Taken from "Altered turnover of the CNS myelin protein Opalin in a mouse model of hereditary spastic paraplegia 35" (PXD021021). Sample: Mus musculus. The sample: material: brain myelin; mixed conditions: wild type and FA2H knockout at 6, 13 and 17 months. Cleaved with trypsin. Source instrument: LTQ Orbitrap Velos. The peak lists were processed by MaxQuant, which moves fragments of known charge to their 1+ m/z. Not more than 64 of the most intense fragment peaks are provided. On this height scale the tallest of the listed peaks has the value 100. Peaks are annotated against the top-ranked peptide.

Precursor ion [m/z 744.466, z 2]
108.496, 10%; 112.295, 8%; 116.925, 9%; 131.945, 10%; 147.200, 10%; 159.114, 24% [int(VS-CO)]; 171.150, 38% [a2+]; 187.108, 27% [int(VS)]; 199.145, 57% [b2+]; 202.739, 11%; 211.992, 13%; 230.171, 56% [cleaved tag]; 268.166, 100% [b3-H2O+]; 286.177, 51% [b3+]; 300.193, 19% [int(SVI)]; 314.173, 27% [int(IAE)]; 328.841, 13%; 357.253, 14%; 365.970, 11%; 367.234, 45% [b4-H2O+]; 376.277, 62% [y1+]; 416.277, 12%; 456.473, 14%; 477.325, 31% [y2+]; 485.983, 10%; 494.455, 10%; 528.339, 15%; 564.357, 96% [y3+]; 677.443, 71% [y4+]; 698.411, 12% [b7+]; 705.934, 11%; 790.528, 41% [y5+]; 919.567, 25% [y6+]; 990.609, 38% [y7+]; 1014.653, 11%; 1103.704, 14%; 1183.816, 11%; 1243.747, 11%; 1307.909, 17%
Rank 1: VVSVIAELLSTK[TMT6plex]
Match confidence: very strong
Lower-ranked matches: none in contention
PTMs: a TMT 6/10/11-plex tag on K12
Monoisotopic mass: 1486.9173 Da
Bond coverage: 9 of 11
From protein: Unconventional myosin-Id (Myo1d, Q5SYD0)
Residues: 296-307
Protein's organism: Mus musculus